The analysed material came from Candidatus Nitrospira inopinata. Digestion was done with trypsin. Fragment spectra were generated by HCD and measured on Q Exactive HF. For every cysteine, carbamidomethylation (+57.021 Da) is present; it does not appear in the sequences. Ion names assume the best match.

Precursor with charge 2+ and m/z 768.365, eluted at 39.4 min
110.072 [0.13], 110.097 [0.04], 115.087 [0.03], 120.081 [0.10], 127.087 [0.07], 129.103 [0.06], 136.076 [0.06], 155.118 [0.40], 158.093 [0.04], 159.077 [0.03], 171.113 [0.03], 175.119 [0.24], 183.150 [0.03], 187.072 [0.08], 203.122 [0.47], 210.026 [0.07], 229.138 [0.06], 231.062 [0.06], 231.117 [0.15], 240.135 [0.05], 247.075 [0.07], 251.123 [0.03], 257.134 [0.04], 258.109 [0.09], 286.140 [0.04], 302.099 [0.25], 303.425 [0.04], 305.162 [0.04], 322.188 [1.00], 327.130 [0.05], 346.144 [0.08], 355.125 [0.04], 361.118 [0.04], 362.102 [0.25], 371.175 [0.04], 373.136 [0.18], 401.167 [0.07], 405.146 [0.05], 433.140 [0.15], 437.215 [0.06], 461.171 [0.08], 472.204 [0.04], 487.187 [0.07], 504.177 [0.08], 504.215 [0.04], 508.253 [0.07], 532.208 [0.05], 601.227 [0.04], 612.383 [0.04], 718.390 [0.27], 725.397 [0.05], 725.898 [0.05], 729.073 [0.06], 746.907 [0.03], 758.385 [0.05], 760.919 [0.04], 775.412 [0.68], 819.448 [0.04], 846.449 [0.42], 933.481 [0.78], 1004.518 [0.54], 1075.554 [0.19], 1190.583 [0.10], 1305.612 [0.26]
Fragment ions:
175.119 y1
322.188 y2
437.215 y3
508.253 y4
718.390 y6
775.412 y7
846.449 y8
933.481 y9
1004.518 y10
1075.554 y11
1190.583 y12
1305.612 y13
231.117 b2
346.144 b3
461.171 b4
532.208 b5
158.093 y1-NH3
305.162 y2-NH3
758.385 y7-NH3
203.122 a2
504.215 a5
159.077 internal AS
187.072 internal DA
231.062 internal N(deam)D
247.075 internal MN(deam)
258.109 internal DAA
302.099 internal N(deam)DA
362.102 internal MN(deam)D
373.136 internal N(deam)DAA
433.140 internal MN(deam)DA
120.081 Imm-F
Match: VMN(deam)DAASAGPIADFR, 99%
Mods: deamidation on N3
Elemental formula: C65H102N18O23S
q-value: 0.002
Protein: PEP-CTERM protein-sorting domain-containing protein (NITINOP_3193, A0A0S4KVL6)
Protein positions: 96-110
Residues the ladder does not order: V1-M2, P10-I11